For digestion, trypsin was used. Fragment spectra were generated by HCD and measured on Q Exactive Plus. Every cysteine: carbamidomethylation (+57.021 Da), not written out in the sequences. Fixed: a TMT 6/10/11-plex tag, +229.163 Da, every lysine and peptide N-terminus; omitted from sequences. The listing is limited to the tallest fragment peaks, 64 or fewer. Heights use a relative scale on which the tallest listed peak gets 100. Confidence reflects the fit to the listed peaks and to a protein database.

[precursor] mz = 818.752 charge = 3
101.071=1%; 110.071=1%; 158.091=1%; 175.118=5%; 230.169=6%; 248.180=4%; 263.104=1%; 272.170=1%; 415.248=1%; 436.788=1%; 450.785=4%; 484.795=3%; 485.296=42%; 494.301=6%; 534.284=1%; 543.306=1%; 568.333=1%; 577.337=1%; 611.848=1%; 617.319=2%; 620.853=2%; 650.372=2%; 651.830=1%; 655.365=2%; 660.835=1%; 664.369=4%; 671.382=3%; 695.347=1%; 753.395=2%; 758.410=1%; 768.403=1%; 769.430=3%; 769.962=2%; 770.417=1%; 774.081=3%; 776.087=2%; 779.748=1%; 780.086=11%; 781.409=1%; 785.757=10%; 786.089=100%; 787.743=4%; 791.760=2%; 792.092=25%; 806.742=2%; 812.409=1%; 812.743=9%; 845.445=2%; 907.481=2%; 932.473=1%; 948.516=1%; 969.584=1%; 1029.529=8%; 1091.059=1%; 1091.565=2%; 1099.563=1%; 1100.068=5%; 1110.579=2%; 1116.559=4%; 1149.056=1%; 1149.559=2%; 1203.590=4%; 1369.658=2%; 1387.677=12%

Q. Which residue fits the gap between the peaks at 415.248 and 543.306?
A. Observed difference: 128.058. Matching residue: glutamine (Q). Residue mass: 128.059.

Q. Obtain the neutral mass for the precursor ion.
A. It comes to 2453.234 Da, via (m/z − 1.00728) × 3.

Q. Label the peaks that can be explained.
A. 786.089: p-H3PO4³⁺ | 485.296: b5-H3PO4²⁺ | 1387.677: y14 | 812.743: p-H2O³⁺ | 1029.529: y10 | 230.169: intact tag | 175.118: y1 | 664.369: b9-H3PO4²⁺ | 450.785: b4²⁺ | 1116.559: y11 | 1203.590: y12 | 671.382: y6 | 1091.565: b18-H3PO4²⁺ | 907.481: y16-H3PO4²⁺ | 617.319: b7-H2O²⁺ | 845.445: y8 | 620.853: b8-H3PO4²⁺ | 1369.658: y14-H2O | 534.284: b5²⁺ | 577.337: b7-H3PO4²⁺ | 543.306: b3 | 415.248: b2 | 758.410: y7 | 969.584: b5-H3PO4 | 101.071: immonium Q | 660.835: b8-H2O²⁺ | 932.473: y9 | 158.091: y1-NH3 | 948.516: b15-H3PO4²⁺

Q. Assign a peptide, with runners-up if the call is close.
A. GQQKS[Phospho]PSSSPSSSPLQSAR
Match confidence: very high
Could also be: none

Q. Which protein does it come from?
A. Uncharacterized protein cracdla isoform X1 (cracdla, A0AC58GFR4), residues 1106 to 1124.

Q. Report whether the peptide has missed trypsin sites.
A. 1, C-terminal to K4.

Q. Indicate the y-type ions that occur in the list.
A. y1, y6, y7, y8, y9, y10, y11, y12 and y14.

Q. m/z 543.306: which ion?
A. That's b3 at m/z 543.306, in other words the first 3 residues (GQQ), charge 1+.